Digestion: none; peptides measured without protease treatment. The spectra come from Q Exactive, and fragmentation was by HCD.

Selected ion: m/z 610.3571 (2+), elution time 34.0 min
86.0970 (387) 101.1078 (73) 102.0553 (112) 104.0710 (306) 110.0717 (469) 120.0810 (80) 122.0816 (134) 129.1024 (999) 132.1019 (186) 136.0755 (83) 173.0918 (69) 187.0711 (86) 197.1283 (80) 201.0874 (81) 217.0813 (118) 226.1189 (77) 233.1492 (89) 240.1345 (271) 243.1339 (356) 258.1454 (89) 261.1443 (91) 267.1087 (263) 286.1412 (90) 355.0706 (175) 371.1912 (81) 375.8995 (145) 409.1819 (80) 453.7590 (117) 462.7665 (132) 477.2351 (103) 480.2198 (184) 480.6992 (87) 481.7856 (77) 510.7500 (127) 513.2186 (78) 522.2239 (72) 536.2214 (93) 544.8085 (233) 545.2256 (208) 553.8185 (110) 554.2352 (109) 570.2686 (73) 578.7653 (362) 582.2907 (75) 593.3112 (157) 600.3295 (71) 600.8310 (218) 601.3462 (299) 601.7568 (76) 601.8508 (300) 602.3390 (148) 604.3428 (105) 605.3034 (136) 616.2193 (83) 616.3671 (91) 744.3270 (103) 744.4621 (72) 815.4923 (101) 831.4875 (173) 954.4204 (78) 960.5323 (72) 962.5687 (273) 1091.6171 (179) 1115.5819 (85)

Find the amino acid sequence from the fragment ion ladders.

Converting the precursor at m/z 610.3571 (2+) to neutral mass gives 1218.700 Da.

y series (read from the C-terminus; start 19.018, water plus a proton):
y1 132.1019: +113.0841 = L/I
y2 261.1443: +129.0424 = E
y 616.3671: +355.2228 = a stretch that the mass alone does not identify
y 744.4621: +128.0950 = K
y 815.4923: +71.0302 = A
y 962.5687: +147.0764 = F
y 1091.6171: +129.0484 = E
The last y ion falls 128.09 short of MH+, which corresponds to K

b ions, from the N-terminus, starting at a proton (1.007):
b2 258.1454: +257.1381 = a gap that fits E + K, or R + T (order open)
b 604.3428: +346.1974 = a stretch that the mass alone does not identify

So far the sequence reads KEFAK{355.2228}EL, with masses in place of the unread parts. I and L are not distinguished.

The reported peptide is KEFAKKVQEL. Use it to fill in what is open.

355.2228 Da is KVQ, whose residues add up to 355.222.
Calculated mass 1218.697 Da; observed 1218.700 Da.

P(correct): 99%
Fragment annotation: 86.10 is Imm-L/I | 101.11 is a1 | 102.06 is Imm-E | 120.08 is Imm-F | 132.10 is y1 | 240.13 is b2-H2O | 243.13 is y2-H2O | 258.15 is b2 | 261.14 is y2 | 371.19 is y3-H2O | 481.79 is y8++ | 544.81 is b9++ | 601.35 is precursor-H2O++ | 601.85 is precursor-NH3++ | 604.34 is b5 | 616.37 is y5 | 744.46 is y6 | 815.49 is y7 | 962.57 is y8 | 1091.62 is y9